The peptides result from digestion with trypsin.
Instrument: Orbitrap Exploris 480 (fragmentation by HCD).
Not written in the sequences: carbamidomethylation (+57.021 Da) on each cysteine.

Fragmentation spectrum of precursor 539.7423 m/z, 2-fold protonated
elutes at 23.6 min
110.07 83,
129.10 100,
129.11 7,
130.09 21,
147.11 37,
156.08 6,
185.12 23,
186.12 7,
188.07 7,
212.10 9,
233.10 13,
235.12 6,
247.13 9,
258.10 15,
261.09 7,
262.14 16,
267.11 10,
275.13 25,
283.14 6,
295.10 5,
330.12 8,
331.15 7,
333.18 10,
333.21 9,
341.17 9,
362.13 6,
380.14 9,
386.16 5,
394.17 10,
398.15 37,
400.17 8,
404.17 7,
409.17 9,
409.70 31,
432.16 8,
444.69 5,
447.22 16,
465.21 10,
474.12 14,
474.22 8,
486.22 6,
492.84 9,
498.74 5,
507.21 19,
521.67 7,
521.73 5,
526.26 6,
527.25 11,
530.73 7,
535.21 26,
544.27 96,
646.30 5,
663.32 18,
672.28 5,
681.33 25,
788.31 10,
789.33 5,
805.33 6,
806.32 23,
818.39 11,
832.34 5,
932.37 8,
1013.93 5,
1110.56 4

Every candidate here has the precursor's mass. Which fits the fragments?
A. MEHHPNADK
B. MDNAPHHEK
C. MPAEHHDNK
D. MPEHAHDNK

Choice A (MEHHPNADK). Ion types: b and y; matched: 15 for A, 4 for B, 3 for C and 3 for D.

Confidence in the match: 0.99
Fragment annotation: y1 at 147.11, y2 at 262.14, y3 at 333.18, y4 at 447.22, y5 at 544.27, y6 at 681.33, y6^2+ at 341.17, y7 at 818.39, y7^2+ at 409.70, y8^2+ at 474.22, b2 at 261.09, b3 at 398.15, b4 at 535.21, b7^2+ at 409.17, b8 at 932.37, y1-H2O at 129.10, y1-NH3 at 130.09, y5-H2O at 526.26, y5-NH3 at 527.25, y6-H2O at 663.32, y8-H2O^2+ at 465.21, b3-H2O at 380.14, b7-H2O^2+ at 400.17, a2 at 233.10, a4 at 507.21, p-H2O^2+ at 530.73, int(PN) at 212.10, int(HP) at 235.12, int(HH-CO) at 247.13, int(EH) at 267.11, int(HH) at 275.13, int(PNA) at 283.14, int(EHH-H2O) at 386.16, int(EHH) at 404.17, imm. H at 110.07